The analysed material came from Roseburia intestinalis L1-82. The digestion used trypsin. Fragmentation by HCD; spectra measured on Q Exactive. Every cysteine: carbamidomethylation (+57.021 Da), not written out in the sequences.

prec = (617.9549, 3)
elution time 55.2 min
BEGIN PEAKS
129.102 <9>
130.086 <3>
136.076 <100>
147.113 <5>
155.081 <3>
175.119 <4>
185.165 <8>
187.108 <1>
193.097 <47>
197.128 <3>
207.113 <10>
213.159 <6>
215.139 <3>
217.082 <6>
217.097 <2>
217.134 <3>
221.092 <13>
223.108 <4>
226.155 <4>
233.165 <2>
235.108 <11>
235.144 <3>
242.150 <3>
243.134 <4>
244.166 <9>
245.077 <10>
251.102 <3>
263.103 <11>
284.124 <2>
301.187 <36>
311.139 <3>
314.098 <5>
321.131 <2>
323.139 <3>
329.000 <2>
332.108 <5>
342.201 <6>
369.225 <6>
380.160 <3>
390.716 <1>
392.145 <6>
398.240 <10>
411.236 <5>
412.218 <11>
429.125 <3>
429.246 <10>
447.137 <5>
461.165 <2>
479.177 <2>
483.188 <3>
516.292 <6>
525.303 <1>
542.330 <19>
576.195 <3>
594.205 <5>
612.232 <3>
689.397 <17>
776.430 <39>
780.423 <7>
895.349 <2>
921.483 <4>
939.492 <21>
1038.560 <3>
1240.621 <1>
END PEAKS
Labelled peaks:
- 147.11: y(1) +K
- 244.17: y(2) +P
- 301.19: y(3) +G
- 429.25: y(4) +Q
- 542.33: y(5) +L
- 689.40: y(6) +F
- 776.43: y(7) +S
- 939.49: y(8) +Y
- 1038.56: y(9) +V
- 1240.62: y(11) +SD
- 221.09: b(2) +GY
- 483.19: b(4) +FD
- 612.23: b(5) +E
- 129.10: y(1)-H2O
- 130.09: y(1)-NH3
- 226.16: y(2)-H2O
- 411.24: y(4)-H2O
- 412.22: y(4)-NH3
- 525.30: y(5)-NH3
- 921.48: y(8)-H2O
- 895.35: b(8)-H2O
- 193.10: a(2)
- 155.08: internal GP
- 207.11: internal SF-CO
- 217.08: internal ES
- 217.10: internal SF-H2O
- 223.11: internal YS-CO
- 235.11: internal SF
- 242.15: internal LQ
- 245.08: internal DE
- 251.10: internal YS
- 263.10: internal FD
- 311.14: internal YF
- 314.10: internal DES-H2O
- 332.11: internal DES
- 392.15: internal FDE
- 447.14: internal DESD
- 479.18: internal FDES
- 136.08: imm. Y
Call: GYFDESDVYSFLQGPK
Conf.: secure, 99%
Mods: none; Precursor mass error: +3.5 ppm; Bond coverage: 12 of 15; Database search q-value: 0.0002; From protein: Peptidase C39-like domain-containing protein (RIL182_01041, C7G6M4); Observed mass: 1850.843 Da; Order not fixed by the main ion series: G1-Y2, F3-D4, S6-D7